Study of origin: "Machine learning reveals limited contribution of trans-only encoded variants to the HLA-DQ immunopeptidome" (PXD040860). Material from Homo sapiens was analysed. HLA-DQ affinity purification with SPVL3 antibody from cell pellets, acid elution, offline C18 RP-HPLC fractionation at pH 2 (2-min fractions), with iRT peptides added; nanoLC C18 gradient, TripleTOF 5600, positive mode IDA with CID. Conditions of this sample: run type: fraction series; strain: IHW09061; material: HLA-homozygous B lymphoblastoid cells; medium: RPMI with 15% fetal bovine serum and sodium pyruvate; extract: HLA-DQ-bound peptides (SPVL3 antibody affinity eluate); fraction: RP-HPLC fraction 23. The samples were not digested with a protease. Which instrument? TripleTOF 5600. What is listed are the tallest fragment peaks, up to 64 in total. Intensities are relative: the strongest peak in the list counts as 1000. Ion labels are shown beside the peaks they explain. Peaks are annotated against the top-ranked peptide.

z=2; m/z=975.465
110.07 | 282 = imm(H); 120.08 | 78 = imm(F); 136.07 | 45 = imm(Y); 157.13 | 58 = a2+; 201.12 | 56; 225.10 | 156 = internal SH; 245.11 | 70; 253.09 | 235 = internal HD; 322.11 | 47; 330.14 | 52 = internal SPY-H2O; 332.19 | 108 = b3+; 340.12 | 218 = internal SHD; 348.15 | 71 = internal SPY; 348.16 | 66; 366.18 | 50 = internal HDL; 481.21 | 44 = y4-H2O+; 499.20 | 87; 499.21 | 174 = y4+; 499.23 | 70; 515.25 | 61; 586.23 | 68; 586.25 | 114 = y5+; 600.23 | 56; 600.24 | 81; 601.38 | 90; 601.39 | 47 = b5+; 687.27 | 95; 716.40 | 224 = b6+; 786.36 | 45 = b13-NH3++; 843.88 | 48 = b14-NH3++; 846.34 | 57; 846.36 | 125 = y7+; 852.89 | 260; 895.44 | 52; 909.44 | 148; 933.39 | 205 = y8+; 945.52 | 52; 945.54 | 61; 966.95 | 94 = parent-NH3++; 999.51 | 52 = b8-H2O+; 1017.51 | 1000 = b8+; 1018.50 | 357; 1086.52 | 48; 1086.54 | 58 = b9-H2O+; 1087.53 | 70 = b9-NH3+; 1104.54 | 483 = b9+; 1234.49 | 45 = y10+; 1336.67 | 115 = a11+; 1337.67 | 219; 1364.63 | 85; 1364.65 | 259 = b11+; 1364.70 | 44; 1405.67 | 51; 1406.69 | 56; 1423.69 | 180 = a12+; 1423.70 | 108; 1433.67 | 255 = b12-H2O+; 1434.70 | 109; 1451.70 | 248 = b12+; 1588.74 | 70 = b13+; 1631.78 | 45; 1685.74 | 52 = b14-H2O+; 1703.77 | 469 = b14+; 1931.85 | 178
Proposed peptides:
1) AIFLRDWDSPYSHDLD | secure
Mods: none | Molecular formula: C89H124N22O28 | Share of listed intensity explained: 68% | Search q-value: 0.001 | From protein: 5'-3' exonuclease PLD3 (PLD3, Q8IV08) | Measured neutral mass: 1948.915 Da